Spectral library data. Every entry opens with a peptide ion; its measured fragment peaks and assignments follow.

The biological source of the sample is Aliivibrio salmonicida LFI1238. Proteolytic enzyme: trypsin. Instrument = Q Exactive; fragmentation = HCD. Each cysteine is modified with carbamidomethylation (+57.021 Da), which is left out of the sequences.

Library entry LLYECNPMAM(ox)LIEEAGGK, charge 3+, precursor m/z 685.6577
145.061 17
147.113 37 y1
153.102 12
155.081 12
159.092 74
171.113 40
173.056 15
173.128 16
175.119 34
183.149 31
197.128 18
199.108 19
199.180 100 a2
201.105 12
201.123 21
204.134 23 y2
211.144 40
215.139 15
219.080 20
226.118 27
227.175 52 b2
228.134 17
229.101 12
233.132 14
243.134 22
244.165 26
249.159 14
260.196 17
261.155 52 y3
264.134 15
265.118 16
268.165 13
274.187 25
275.081 22
282.145 18
293.113 23
297.155 26
298.176 13
303.177 13
315.203 14
324.228 28
332.192 59 y4
340.197 19
341.219 12
359.028 21
368.193 51
395.264 17
432.256 13
439.242 31
443.225 17 y5-H2O
445.707 20
447.173 16 PMAM(ox) internal
461.235 39 y5
487.299 19
488.249 14
490.286 13
495.785 27
506.261 12
518.258 16
524.295 42
556.297 14
558.335 20
572.268 26 y6-H2O
574.306 37
590.278 94 y6
611.351 98
631.809 16 y12^2
647.299 22
665.325 24
701.307 13
703.361 92 y7
717.414 27
724.435 33
760.386 18
765.426 18
776.326 20 b6-NH3
778.408 62
793.353 68 b6
798.411 24
816.446 65 y8
831.449 14
832.449 14
837.518 25
848.454 30
862.405 29
873.434 16
877.477 65
899.483 23 y9-CH4SO
907.452 16
912.489 13
933.444 14
949.502 45
963.480 23 y9
970.519 43 y10-CH4SO
1034.518 40 y10
1050.550 26
1060.532 12
1064.647 14
1118.625 16
1198.613 19 y12-CH4SO
Certainty: near certain

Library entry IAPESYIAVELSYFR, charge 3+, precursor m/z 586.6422
121.084 4
129.102 27
130.065 3
130.086 8
136.076 52 immonium Y
141.102 4 AP-CO internal
143.118 16 AV-CO internal
147.113 12
157.133 36 a2
158.092 9 y1-NH3
159.076 4
159.091 5
169.097 9 AP internal
171.113 15 AV internal
173.128 7 LS-CO internal
175.119 40 y1
177.102 5
183.113 4 LS-H2O internal
183.149 5
185.128 28 b2
185.165 6
187.090 6
187.108 4
187.144 19
190.097 7
197.128 11
199.108 19 PE-CO internal
199.180 11
201.123 26 LS internal
207.112 5
215.139 22 EL-CO internal
217.082 4 ES internal
217.133 4
223.108 13 SY-CO internal
225.123 5 EL-H2O internal
227.102 39 PE internal
227.175 6
229.118 20 VE internal
231.062 10
235.093 5
235.107 8
243.134 7 EL internal
244.129 4
245.129 4
249.159 4 YI-CO internal
251.102 12 SY internal
259.057 5
277.154 4 YI internal
283.144 8 YF-CO internal
296.124 17 PES-H2O internal
298.139 9 APE internal
300.155 7 AVE internal
305.161 19 y2-NH3
311.138 4 YF internal
312.155 8
314.134 28 PES internal
322.187 24 y2
331.162 9
346.176 10 SYI-H2O internal
364.186 6 SYI internal
417.214 10
431.194 6
435.224 9 SYIA internal
449.204 10
451.261 5
459.188 15
468.223 7 y3-NH3
473.766 5
477.198 21 PESY internal
485.250 35 y3
490.300 5
520.241 4
530.224 6
548.234 7
562.287 12
566.858 5
572.282 100 y4
590.282 17 PESYI internal
615.313 3
633.323 13 a6
643.308 20 b6-H2O
661.318 45 b6
667.356 7 y5-H2O
685.366 82 y5
732.351 6
733.359 7
760.387 6
774.402 10 b7
796.397 15 y6-H2O
814.408 75 y6
845.440 9 b8
889.429 5
901.516 4
913.477 28 y7
959.537 5
966.504 4 y8-H2O
984.513 32 y8
1097.596 6 y9
1347.696 4 y11
1348.702 4 y11+i
Certainty: near certain

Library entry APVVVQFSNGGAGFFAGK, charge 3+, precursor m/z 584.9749
121.084 21
129.066 13 GA internal
129.102 73 y1-H2O
130.086 17 y1-NH3
136.076 15
141.066 6
141.102 38 a2
143.118 7
147.113 27 y1
169.097 59 b2
169.133 40 PV-CO internal
171.149 21 VV-CO internal
172.071 14 NG internal
173.128 35
175.119 13
177.102 18 GF-CO internal
184.072 7 SN-H2O internal
186.087 7 GGA internal
186.123 20 y2-H2O
187.108 8 y2-NH3
197.128 50 PV internal
199.144 21 VV internal
201.123 9
202.083 11 SN internal
204.134 79 y2
205.097 10 GF internal
207.112 9 FS-CO internal
217.082 9
217.097 7 FS-H2O internal
217.133 8
219.113 6 FA internal
228.134 32 VQ internal
231.113 15
233.165 6
235.107 9 FS internal
240.170 6 a3
245.128 9
248.139 10 QF-CO internal
250.154 9 b3-H2O
259.105 14 SNG internal
267.149 10 FF-CO internal
268.165 61 b3
271.103 7
275.171 84 y3
276.134 18 QF internal
288.119 10
288.134 6
295.144 6 FF internal
296.197 51 PVV internal
297.684 10
299.098 7
307.144 7
327.203 22 VVQ internal
331.141 7
339.239 32 a4
345.156 8
352.125 7
352.165 24 GFF internal
362.182 9
367.234 80 b4
367.267 8
375.202 8 VQF internal
395.208 6
395.265 23 PVVV internal
406.172 6 FSNG internal
409.147 6
422.239 78 y4
423.202 9 AGFF internal
437.198 7
438.307 25 a5
452.228 6
459.198 6
466.302 57 b5
474.269 7 VVQF internal
480.224 6
483.328 13
500.264 10
517.205 6
523.324 15 PVVVQ internal
535.321 6
543.288 7
569.308 23 y5
574.224 7
594.361 47 b6
607.286 6
626.330 100 y6
697.366 33 y7
715.411 7
741.428 13 b7
754.387 27 y8
810.450 7 b8-H2O
811.407 32 y9
855.436 10
890.417 11
908.427 11 y10-NH3
925.453 21 y10
995.461 13 y11-NH3
1012.487 6 y11
1039.521 6 b11-NH3
1142.539 7
Certainty: near certain

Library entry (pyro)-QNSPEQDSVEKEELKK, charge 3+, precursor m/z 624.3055
129.102 100 y1-H2O
130.086 27 y1-NH3
132.148 3
136.076 3
143.118 23
147.113 48 y1
157.097 5
160.910 4
171.113 30
175.119 8
186.276 4
188.253 4
198.087 6 a2
199.107 21
204.134 7
208.072 7 b2-H2O
212.555 5
221.084 7
224.140 4
225.043 22
226.082 33 b2
226.118 7
227.102 24
239.095 38
240.134 8
242.150 9
250.082 7
258.145 8
268.092 11
285.119 9 a3
285.134 13
295.103 26 b3-H2O
299.061 12
301.151 6
313.114 10 b3
347.136 12
355.161 9 PEQ internal
360.123 6
365.146 36
388.292 8 y3
441.213 5
462.889 5
470.190 13 PEQD internal
496.167 7
510.252 9
514.595 7
514.931 8
520.271 64 y13^3
544.758 12
545.312 35 y9^2
551.252 6
562.762 6
564.227 6
567.370 12
567.868 12
574.734 6
575.132 6
602.825 11 y10^2
603.328 24
619.312 10
658.343 38 y11-NH3^2
666.854 20 y11^2
667.355 24 y11^2+i
707.852 8
722.371 10 y12-H2O^2
731.379 12 y12^2
731.878 23
733.357 9
764.285 8 b7-H2O
771.390 9 y13-NH3^2
779.904 50 y13^2
812.966 6
823.424 10 y14^2
859.487 6
873.415 7
901.432 11
903.517 10 y7
937.937 7
965.442 9
1015.493 12
1079.491 20
1284.600 9
1443.892 8
Certainty: near certain

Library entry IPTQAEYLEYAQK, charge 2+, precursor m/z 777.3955
110.072 7
119.082 17
126.055 7
129.066 8
129.102 70 y1-H2O
130.086 36 y1-NH3
136.076 100 immonium Y
147.113 64 y1
155.081 11
171.113 62 PT-CO internal
172.108 8 QA-CO internal
175.119 11
181.097 26 PT-H2O internal
183.076 9 AE-H2O internal
183.149 72 a2
195.076 12
199.108 66 PT internal
200.103 35 QA internal
201.087 8 AE internal
207.113 18 YA-CO internal
211.144 56 b2
212.103 14 TQ-H2O internal
216.134 7
230.113 43 TQ internal
235.108 19 YA internal
239.150 15
240.097 9
240.134 22
243.134 18 LE internal
249.159 7 YL-CO internal
257.161 47 y2-H2O
258.145 73 y2-NH3
265.118 7 EY-CO internal
268.165 7
275.171 46 y2
277.155 7 YL internal
283.140 15 TQA-H2O internal
285.119 9
288.203 11
293.113 14 EY internal
294.181 9 b3-H2O
301.151 17 TQA internal
309.155 75 PTQ-H2O internal
311.135 9 QAE-H2O internal
311.172 8
312.119 8
312.191 20 b3
327.166 73 PTQ internal
329.145 13 QAE internal
329.218 9
346.208 65 y3
363.166 15 YAQ internal
364.150 19 AEY internal
381.176 8
398.203 44 PTQA internal
406.197 22 EYL internal
412.182 7
422.240 7 b4-H2O
430.193 7 TQAE internal
440.250 15 b4
475.182 12
477.233 14 AEYL internal
483.292 9 a5
492.209 8 QAEY internal
492.245 7 y4-NH3
509.236 7
509.271 77 y4
511.288 12 b5
527.246 38 PTQAE internal
588.265 10
605.293 10
606.275 11
612.798 22 y10-H2O^2
620.305 10 y5-H2O
638.314 53 y5
640.334 13 b6
663.321 7 y11-H2O^2
690.308 21 PTQAEY internal
711.845 6 y12-H2O^2
712.345 14 y12-NH3^2
717.309 6
720.853 43 y12^2
721.354 44 y12^2+i
751.397 47 y6
769.336 9
775.397 8 a7
785.382 7 b7-H2O
803.393 25 b7
914.462 57 y7
932.436 18
962.576 8
1025.493 9 y8-H2O
1043.504 56 y8
1096.505 8
1114.541 85 y9
1225.574 21 y10-NH3
1242.600 30 y10
1343.647 46 y11
1354.634 6
1440.700 8 y12
Certainty: near certain